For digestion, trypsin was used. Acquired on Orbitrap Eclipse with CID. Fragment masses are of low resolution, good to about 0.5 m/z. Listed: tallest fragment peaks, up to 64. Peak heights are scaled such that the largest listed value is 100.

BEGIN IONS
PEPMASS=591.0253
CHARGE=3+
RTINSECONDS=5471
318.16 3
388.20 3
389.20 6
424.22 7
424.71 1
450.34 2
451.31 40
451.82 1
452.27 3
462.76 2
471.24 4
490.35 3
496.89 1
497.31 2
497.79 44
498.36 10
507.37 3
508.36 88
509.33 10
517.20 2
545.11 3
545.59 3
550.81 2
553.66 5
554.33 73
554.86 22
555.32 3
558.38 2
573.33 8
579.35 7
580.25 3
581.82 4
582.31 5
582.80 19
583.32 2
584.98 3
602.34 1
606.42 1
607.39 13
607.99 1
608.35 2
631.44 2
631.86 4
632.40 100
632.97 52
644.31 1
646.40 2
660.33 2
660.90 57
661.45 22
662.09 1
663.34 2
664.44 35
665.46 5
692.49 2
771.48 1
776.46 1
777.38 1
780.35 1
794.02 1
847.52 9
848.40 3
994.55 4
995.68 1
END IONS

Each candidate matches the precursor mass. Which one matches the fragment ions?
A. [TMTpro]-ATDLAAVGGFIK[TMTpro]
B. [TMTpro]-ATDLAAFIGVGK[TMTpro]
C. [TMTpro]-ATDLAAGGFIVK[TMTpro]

B, i.e. [TMTpro]-ATDLAAFIGVGK[TMTpro]. b and y ions matched in the spectrum: 6 for A, 11 for B and 8 for C.

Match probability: 0.98
Fragment annotation: 424.22 b(6)^2+ | 451.31 y(1) | 490.35 y(2)-H2O | 497.79 b(7)^2+ | 498.36 y(7)^2+ | 508.36 y(2) | 509.33 y(2) M+1 | 554.33 b(8)^2+ | 582.80 b(9)^2+ | 607.39 y(3) | 632.40 b(10)^2+ | 646.40 y(4)-H2O | 660.90 b(11)^2+ | 664.44 y(4) | 665.46 y(4) M+1 | 847.52 b(6) | 848.40 b(6) M+1 | 994.55 b(7)